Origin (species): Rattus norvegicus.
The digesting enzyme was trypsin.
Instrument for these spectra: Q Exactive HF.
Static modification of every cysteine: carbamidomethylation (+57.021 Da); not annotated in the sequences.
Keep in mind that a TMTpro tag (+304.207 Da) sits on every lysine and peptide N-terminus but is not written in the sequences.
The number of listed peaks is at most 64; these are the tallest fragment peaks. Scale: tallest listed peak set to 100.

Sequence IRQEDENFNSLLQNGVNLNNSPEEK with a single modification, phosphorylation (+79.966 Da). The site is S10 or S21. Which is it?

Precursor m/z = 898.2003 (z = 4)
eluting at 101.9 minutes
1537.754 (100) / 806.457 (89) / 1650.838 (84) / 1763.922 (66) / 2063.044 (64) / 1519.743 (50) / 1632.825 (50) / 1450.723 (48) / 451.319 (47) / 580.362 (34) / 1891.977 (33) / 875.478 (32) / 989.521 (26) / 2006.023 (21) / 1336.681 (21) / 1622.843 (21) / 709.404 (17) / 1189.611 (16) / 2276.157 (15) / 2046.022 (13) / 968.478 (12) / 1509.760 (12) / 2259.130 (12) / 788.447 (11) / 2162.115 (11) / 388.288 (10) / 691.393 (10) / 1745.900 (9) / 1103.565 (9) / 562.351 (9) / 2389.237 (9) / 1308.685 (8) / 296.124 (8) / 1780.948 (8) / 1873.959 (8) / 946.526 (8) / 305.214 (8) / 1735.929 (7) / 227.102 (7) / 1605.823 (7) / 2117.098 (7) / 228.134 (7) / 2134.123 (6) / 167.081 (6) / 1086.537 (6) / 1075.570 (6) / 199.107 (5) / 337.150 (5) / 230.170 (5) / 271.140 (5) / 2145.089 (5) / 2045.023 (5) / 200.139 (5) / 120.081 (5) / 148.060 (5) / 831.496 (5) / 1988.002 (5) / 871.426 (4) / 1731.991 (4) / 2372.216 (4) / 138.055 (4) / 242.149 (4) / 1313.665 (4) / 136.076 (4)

b11 at 1650.838, b12 at 1763.922 and b15 at 2063.044 can be explained by S21 but not by S10. S21 carries the modification: IRQEDENFNSLLQNGVNLNNS(ph)PEEK.

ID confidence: very strong, 99%
Ion assignments: imm. F (120.081), internal-PE-CO (199.107), internal-NL-CO (200.139), internal-PE (227.102), internal-NL (228.134), internal-LQ (242.149), internal-NGV (271.140), intact tag (305.214), y1 (451.319), y2-H2O (562.351), y2 (580.362), y3-H2O (691.393), y3 (709.404), y4-H2O (788.447), y4 (806.457), b4 (831.496), y5-H3PO4 (875.478), b5 (946.526), y6-H3PO4 (989.521), b6 (1075.570), y7-H3PO4 (1103.565), b7 (1189.611), a8 (1308.685), b8 (1336.681), b9 (1450.723), a10 (1509.760), b10-H2O (1519.743), b10 (1537.754), a11 (1622.843), b11-H2O (1632.825), b11 (1650.838), a12 (1735.929), b12-H2O (1745.900), b12 (1763.922), b13-H2O (1873.959), b13 (1891.977), b14-H2O (1988.002), b14 (2006.023), b15-H2O (2045.023), b15-NH3 (2046.022), b15 (2063.044), a16 (2134.123), b16-NH3 (2145.089), b16 (2162.115), b17-NH3 (2259.130), b17 (2276.157), b18-NH3 (2372.216), b18 (2389.237)